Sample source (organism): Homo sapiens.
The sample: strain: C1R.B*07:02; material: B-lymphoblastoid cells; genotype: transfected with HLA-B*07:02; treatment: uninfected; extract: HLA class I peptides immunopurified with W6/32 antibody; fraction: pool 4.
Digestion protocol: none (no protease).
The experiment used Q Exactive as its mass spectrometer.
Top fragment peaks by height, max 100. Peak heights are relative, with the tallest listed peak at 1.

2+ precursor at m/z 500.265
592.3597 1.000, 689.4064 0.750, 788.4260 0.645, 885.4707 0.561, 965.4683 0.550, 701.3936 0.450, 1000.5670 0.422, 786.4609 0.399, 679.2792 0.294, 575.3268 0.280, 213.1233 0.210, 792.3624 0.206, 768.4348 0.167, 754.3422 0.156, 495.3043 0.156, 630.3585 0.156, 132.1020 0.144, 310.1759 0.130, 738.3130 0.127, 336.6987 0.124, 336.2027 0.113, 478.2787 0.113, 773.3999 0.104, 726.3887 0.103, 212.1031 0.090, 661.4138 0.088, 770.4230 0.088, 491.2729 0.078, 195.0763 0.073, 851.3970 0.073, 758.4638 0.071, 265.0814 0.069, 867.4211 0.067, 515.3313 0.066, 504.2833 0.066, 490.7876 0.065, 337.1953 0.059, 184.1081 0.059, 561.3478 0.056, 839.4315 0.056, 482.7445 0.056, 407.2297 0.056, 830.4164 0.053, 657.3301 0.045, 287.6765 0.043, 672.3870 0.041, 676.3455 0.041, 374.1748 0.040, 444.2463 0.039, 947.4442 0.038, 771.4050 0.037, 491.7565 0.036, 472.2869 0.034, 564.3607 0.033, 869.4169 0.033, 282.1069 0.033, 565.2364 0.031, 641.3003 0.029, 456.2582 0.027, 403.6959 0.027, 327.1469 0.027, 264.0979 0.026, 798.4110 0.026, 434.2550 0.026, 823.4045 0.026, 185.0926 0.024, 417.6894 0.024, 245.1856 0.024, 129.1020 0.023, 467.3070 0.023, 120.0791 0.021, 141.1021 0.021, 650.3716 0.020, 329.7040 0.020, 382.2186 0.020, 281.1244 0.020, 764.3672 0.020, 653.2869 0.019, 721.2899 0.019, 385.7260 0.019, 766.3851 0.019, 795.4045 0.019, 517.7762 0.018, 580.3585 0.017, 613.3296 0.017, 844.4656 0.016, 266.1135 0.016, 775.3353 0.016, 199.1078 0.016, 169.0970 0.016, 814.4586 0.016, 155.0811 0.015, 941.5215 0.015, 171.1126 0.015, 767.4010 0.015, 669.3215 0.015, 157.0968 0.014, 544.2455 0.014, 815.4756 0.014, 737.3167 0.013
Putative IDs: {"NPSADRNLL": "high"}
PTMs: none; Molecular formula: C41H70N14O15; Calculated mass: 998.5145 Da; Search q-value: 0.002; Organism: Homo sapiens
What each peak is: 132.1020 (y1) | 184.1081 (a2) | 195.0763 (b2-NH3) | 212.1031 (b2) | 245.1856 (y2) | 281.1244 (b3-H2O) | 282.1069 (b3-NH3) | 491.7565 (precursor-NH3²⁺) | 515.3313 (y4) | 613.3296 (y5-NH3) | 630.3585 (y5) | 641.3003 (b6) | 701.3936 (y6) | 738.3130 (b7-NH3) | 770.4230 (y7-H2O) | 771.4050 (y7-NH3) | 788.4260 (y7) | 851.3970 (b8-NH3) | 885.4707 (y8)